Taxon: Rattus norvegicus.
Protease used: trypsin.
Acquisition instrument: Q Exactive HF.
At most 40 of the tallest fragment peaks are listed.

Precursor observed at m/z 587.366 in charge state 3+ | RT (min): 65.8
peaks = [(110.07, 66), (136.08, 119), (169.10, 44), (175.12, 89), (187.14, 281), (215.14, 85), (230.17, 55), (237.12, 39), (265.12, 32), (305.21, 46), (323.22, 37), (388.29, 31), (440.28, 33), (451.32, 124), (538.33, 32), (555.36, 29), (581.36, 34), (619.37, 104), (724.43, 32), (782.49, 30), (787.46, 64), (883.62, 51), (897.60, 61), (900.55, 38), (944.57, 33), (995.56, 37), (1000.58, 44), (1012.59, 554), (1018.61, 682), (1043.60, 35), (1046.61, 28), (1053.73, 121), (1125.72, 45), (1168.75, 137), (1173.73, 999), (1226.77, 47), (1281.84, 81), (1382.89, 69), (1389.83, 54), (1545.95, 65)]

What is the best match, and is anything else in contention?
TIYTIDGLK(+304.21)K(+304.21)
Conf.: 0.99

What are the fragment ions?
136.08 (imm Y), 187.14 (a2), 215.14 (b2), 305.21 (whole tag), 451.32 (y1), 581.36 (p-H2O^3+), 883.62 (y2), 1053.73 (y4), 1168.75 (y5), 1281.84 (y6), 1382.89 (y7), 1545.95 (y8)

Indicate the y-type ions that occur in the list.
y1, y2, y4, y5, y6, y7 and y8.

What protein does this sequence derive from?
RCG50095 (rCG_50095, A6JVF0), residues 107 to 116 (other genes whose proteins hold it: 1).

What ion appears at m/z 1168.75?
Ion y5 is the peak at m/z 1168.75: the last 5 residues (DGLKK), charge 1+.

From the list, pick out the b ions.
b2.